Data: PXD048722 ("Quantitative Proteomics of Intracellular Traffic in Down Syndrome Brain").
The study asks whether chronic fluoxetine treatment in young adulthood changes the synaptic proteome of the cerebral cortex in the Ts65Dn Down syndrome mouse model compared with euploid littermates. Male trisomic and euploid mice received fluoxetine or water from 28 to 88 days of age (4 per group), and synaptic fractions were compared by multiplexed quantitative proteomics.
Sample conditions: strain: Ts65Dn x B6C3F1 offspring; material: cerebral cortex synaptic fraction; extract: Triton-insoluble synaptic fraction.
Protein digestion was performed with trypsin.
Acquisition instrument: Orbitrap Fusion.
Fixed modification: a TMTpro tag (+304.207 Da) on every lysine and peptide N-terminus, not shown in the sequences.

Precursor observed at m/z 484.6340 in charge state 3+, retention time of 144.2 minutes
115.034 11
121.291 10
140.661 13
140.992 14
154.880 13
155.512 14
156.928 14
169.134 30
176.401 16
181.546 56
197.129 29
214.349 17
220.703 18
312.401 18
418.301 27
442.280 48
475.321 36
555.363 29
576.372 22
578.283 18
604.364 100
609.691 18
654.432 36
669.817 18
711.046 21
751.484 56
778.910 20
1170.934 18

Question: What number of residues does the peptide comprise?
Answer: Number of residues: 11.

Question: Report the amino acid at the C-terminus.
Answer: R = arginine.

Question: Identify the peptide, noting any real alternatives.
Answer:
1. LGEPPVLPVAR [99%]

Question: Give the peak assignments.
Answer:
ion	m/z
y4	442.280
y5	555.363
y6	654.432
y7	751.484
b1	418.301
b2	475.321
b3	604.364
a3	576.372
PV-CO internal	169.134
PV internal	197.129